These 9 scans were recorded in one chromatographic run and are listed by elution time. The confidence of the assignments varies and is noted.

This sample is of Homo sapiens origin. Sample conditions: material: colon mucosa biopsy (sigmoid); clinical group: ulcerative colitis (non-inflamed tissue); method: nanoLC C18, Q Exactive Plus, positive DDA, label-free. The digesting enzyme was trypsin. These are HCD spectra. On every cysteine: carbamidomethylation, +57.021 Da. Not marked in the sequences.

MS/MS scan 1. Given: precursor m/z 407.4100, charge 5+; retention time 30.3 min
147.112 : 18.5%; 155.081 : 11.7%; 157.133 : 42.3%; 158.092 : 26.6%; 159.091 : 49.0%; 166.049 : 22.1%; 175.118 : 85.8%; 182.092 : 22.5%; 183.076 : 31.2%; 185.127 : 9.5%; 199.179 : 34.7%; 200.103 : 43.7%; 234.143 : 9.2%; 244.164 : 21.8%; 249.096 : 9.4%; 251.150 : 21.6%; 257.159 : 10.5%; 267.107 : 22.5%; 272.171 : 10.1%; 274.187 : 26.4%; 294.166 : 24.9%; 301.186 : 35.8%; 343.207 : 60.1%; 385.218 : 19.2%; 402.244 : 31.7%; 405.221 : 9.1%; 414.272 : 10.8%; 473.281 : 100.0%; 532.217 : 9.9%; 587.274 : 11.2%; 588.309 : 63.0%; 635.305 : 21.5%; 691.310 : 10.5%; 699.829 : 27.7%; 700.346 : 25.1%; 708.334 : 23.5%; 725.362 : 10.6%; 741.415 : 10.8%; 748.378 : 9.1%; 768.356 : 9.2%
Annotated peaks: 175.118 (y1) | 274.187 (y2) | 402.244 (y3) | 473.281 (y4) | 588.309 (y5) | 725.362 (y6) | 635.305 (y10^2) | 699.829 (y11^2) | 768.356 (y12^2) | 185.127 (b2) | 158.092 (y1-17) | 257.159 (y2-17) | 385.218 (y3-17) | 708.334 (y6-17) | 691.310 (y11-17^2) | 157.133 (a2) | 200.103 (AQ internal) | 249.096 (HE-18 internal) | 251.150 (LH internal) | 267.107 (HE internal)
Matches:
#1 LAQALHEMREQHDAQVR via the M+1 peak | high

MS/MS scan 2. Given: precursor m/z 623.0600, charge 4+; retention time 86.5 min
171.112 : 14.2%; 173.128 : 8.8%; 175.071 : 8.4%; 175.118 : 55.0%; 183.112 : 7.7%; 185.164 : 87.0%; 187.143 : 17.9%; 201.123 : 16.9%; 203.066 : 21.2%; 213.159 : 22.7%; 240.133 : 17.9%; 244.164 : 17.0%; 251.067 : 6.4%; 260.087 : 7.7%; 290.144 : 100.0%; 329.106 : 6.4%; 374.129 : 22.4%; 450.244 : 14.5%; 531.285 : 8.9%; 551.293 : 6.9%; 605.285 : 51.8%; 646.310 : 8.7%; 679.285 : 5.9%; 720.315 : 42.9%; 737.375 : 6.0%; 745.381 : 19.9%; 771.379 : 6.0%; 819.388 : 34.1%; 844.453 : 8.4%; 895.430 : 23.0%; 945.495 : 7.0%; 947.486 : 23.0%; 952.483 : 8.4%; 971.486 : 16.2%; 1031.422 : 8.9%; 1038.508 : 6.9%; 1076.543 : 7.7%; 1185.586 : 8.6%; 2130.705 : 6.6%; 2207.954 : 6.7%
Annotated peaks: 175.118 (y1) | 290.144 (y2) | 605.285 (y5) | 720.315 (y6) | 819.388 (y7) | 947.486 (y8) | 737.375 (y12^2) | 895.430 (y15^2) | 213.159 (b2) | 771.379 (b14^2) | 185.164 (a2) | 173.128 (SI-28 internal) | 175.071 (SD-28 internal) | 183.112 (SI-18 internal) | 201.123 (SI internal) | 203.066 (SD internal) | 260.087 (SDG internal) | 374.129 (SDGN internal)
Matches:
#1 LVSDGNINSDRIQEKVDSIDDR via the M+1 peak | high

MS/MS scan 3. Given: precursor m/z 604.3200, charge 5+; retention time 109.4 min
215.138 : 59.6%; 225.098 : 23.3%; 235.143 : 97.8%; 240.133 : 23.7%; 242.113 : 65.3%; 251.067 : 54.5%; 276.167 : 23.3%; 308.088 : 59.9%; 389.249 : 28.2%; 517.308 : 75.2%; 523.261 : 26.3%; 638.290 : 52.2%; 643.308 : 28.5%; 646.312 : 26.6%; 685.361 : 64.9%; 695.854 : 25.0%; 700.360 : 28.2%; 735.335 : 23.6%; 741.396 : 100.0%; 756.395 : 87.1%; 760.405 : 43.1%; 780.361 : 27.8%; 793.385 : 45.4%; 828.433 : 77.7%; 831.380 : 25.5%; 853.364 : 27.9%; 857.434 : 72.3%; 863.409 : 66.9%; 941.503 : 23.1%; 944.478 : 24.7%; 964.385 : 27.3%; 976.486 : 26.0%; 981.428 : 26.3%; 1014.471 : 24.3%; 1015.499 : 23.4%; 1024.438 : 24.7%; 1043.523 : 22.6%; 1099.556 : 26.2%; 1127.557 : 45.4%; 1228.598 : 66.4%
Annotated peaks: 276.167 (y2) | 389.249 (y3) | 517.308 (y4) | 741.396 (y6) | 828.433 (y7) | 695.854 (y12^2) | 1015.499 (b9) | 242.113 (b3-18)
Matches:
#1 ASTLLRDEELEEIKKETGFSHSQITR | high

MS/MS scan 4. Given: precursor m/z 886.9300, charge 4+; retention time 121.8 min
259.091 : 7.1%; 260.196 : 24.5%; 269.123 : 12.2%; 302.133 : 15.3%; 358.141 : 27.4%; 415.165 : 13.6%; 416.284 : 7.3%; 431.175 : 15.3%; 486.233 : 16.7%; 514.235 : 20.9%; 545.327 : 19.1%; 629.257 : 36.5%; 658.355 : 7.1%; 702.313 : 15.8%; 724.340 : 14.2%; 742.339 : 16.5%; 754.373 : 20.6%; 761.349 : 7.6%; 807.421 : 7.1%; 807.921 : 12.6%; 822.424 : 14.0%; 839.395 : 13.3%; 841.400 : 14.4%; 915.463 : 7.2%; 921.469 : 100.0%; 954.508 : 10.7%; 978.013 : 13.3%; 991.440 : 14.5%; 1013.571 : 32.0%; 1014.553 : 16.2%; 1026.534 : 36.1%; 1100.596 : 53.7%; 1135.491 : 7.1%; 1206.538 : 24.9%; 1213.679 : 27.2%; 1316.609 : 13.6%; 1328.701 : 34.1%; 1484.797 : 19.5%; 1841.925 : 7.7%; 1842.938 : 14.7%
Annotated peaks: 260.196 (y2) | 416.284 (y4) | 545.327 (y5) | 1013.571 (y9) | 1100.596 (y10) | 1213.679 (y11) | 1328.701 (y12) | 1484.797 (y14) | 807.421 (y15^2) | 1841.925 (y17) | 921.469 (y17^2) | 978.013 (y18^2) | 1026.534 (y19^2) | 302.133 (b3) | 431.175 (b4) | 761.349 (b7) | 991.440 (b9) | 1135.491 (b11) | 1206.538 (b12) | 702.313 (b14-18^2) | 259.091 (EE internal) | 358.141 (PME internal) | 415.165 (PMEG internal) | 514.235 (PMEGV internal) | 629.257 (PMEGVD internal) | 807.921 (y15^2 iso1) | 1842.938 (y17 iso1)
Matches:
#1 TAEEMKATESGAQSAPLPMEGVDISPKQDEGVLK via the M+1 peak | low
#2 TAEEMKATESGAQ(deam)SAPLPMEGVDISPKQDEGVLK | low

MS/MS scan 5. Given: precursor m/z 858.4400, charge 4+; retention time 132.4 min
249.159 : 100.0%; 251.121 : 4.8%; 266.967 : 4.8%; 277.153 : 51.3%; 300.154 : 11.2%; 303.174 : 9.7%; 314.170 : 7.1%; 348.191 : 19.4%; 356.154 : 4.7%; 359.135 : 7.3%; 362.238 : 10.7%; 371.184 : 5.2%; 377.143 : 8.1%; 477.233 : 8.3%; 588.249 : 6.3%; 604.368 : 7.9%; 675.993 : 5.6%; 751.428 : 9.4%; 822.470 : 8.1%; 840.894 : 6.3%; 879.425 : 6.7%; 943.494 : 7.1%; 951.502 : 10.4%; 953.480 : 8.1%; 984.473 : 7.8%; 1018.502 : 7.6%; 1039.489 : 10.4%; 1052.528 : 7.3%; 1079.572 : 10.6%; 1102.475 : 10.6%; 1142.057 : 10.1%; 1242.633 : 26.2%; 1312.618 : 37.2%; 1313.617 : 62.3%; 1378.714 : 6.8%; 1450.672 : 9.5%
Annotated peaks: 362.238 (y3) | 604.368 (y5) | 751.428 (y6) | 822.470 (y7) | 951.502 (y8) | 1079.572 (y9) | 1242.633 (y10) | 277.153 (b2) | 348.191 (b3) | 477.233 (b4) | 249.159 (a2) | 300.154 (AEV internal) | 314.170 (LAE internal)
Matches:
#1 YLAEVAAGDDKKGIVDQSQQAYQEAFEISKK via the M+1 peak | high

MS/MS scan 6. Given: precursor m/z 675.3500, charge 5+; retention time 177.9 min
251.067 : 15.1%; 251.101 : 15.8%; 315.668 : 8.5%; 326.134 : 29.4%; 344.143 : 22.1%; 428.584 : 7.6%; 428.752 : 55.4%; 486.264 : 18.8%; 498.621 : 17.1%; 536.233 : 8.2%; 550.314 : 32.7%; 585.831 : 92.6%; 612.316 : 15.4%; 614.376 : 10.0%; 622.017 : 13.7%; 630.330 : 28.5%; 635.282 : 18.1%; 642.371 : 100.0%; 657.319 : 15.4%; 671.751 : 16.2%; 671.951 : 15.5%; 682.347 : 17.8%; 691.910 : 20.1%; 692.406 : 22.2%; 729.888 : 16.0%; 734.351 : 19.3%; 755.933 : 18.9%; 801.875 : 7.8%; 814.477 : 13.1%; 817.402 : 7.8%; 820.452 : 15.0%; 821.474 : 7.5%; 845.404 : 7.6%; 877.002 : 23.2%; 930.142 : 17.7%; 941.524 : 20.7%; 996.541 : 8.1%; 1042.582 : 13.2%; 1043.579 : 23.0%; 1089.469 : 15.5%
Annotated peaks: 630.330 (y5) | 315.668 (y5^2) | 428.752 (y7^2) | 486.264 (y8^2) | 550.314 (y9^2) | 585.831 (y10^2) | 642.371 (y11^2) | 428.584 (y11^3) | 691.910 (y12^2) | 755.933 (y13^2) | 820.452 (y14^2) | 877.002 (y15^2) | 941.524 (y16^2) | 930.142 (y23^3) | 344.143 (b3) | 612.316 (y5-18) | 326.134 (b3-18) | 682.347 (b6-18) | 845.404 (b7-18) | 1089.469 (b9-18) | 801.875 (b13-18^2) | 671.751 (prec-18^5) | 671.951 (prec-17^5) | 536.233 (KDYE internal) | 692.406 (y12^2 iso1)
Matches:
#1 EVDLKDYEDQQKQ(deam)LEQVIAKDLLPSRDR | moderate
#2 EVDLKDYEDQQ(deam)KQLEQVIAKDLLPSRDR | very low
#3 EVDLKDYEDQ(deam)QKQLEQVIAKDLLPSRDR | very low

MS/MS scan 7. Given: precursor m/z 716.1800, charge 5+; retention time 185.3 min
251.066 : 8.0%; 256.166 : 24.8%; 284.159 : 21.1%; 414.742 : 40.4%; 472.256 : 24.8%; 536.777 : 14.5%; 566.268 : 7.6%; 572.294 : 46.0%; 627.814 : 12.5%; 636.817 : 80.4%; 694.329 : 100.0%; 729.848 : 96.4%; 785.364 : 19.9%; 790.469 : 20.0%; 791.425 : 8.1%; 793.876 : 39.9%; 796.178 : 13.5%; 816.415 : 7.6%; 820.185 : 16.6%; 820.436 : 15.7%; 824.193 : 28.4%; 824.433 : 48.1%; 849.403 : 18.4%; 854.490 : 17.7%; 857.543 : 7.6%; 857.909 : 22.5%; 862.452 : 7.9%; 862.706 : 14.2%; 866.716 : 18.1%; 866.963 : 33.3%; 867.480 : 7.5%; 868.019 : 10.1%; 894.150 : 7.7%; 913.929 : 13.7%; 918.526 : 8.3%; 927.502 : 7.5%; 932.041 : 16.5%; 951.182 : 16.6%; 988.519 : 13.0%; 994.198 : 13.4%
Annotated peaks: 414.742 (y7^2) | 472.256 (y8^2) | 536.777 (y9^2) | 572.294 (y10^2) | 636.817 (y11^2) | 694.329 (y12^2) | 729.848 (y13^2) | 793.876 (y14^2) | 857.909 (y15^2) | 894.150 (y23^3) | 284.159 (b3) | 868.019 (b16^2) | 932.041 (b17^2) | 627.814 (y11-18^2) | 785.364 (y14-17^2) | 256.166 (a3)
Matches:
#1 (ac)-AGLNSLEAVKRKIQALQQQADEAEDRAQGLQR | high

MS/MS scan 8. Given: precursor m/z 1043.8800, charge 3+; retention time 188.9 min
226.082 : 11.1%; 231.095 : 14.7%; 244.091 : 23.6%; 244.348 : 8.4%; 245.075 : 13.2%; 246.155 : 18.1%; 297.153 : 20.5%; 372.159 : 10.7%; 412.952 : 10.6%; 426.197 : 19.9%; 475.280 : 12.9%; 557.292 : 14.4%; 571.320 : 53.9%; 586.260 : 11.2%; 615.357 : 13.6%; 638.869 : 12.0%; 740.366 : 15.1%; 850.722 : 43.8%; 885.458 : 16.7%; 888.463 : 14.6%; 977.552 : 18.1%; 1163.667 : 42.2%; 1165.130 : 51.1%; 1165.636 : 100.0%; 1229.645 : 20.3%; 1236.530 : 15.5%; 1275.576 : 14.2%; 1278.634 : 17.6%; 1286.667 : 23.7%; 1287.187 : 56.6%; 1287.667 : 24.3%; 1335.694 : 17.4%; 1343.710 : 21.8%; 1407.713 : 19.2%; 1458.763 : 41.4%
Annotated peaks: 246.155 (y2) | 615.357 (y6) | 977.552 (y9) | 1163.667 (y11) | 638.869 (y12^2) | 1165.130 (y21^2) | 1229.645 (y22^2) | 1287.187 (y23^2) | 1343.710 (y24^2) | 1458.763 (y26^2) | 557.292 (b5) | 1278.634 (y23-17^2) | 297.153 (b3-18) | 426.197 (b4-18) | 226.082 (NE-18 internal) | 231.095 (TE internal) | 244.091 (NE internal) | 245.075 (N(deam)E internal) | 1165.636 (y21^2 iso1)
Matches:
#1 NVTELN(deam)EPLSNEERNLLSVAYKNVVGAR | moderate
#2 NVTELNEPLSNEERNLLSVAYKNVVGAR via the M+1 peak | very low
#3 NVTELNEPLSNEERN(deam)LLSVAYKNVVGAR | very low

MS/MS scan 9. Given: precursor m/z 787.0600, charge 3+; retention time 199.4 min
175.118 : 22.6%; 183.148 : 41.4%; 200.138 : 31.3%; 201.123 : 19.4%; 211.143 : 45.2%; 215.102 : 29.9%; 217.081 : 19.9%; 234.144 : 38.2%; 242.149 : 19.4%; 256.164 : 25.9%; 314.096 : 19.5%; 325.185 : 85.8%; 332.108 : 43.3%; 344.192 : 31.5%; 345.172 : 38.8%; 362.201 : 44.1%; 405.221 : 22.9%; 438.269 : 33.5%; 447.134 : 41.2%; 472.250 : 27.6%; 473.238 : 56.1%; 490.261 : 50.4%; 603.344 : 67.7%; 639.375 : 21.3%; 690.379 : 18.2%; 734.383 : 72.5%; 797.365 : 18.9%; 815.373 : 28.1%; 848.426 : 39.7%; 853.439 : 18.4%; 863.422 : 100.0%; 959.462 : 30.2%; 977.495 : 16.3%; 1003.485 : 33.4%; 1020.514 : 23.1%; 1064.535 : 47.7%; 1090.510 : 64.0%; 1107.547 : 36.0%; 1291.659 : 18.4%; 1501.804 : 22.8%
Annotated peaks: 234.144 (y2) | 362.201 (y3) | 490.261 (y4) | 603.344 (y5) | 734.383 (y6) | 863.422 (y7) | 1020.514 (y8) | 1107.547 (y9) | 256.164 (b3) | 815.373 (b8) | 344.192 (y3-18) | 345.172 (y3-17) | 472.250 (y4-18) | 473.238 (y4-17) | 1003.485 (y8-17) | 1090.510 (y9-17) | 797.365 (b8-18) | 183.148 (LP-28 internal) | 201.123 (IS internal) | 211.143 (LP internal) | 215.102 (VD internal) | 217.081 (SE internal) | 242.149 (LQ internal) | 314.096 (DSE-18 internal) | 325.185 (PLN internal) | 332.108 (DSE internal) | 438.269 (LPLN internal) | 447.134 (DSED internal)
Matches:
#1 GVVDSEDLPLNISR(cit)EMLQQSK | very high